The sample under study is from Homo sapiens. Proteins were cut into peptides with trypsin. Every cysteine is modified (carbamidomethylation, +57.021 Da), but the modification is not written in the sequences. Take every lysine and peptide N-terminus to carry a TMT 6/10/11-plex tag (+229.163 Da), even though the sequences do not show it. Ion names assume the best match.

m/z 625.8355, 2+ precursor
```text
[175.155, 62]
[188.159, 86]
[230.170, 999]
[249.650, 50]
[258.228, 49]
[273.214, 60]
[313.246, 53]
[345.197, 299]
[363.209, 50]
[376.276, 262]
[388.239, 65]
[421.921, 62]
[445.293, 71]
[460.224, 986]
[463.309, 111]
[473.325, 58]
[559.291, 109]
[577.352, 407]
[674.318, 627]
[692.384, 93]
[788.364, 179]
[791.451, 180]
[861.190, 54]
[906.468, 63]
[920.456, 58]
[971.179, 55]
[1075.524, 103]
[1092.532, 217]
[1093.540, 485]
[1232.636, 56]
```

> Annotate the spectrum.
y1 +K at 376.276; y2 +S at 463.309; y3 +N at 577.352; y4 +D at 692.384; y5 +V at 791.451; y6 +D at 906.468; b1 +D at 345.197; b2 +D at 460.224; b3 +V at 559.291; b4 +D at 674.318; b5 +N at 788.364; y2-H2O at 445.293; tag ion at 230.170

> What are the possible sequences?
DDVDNSK [near certain]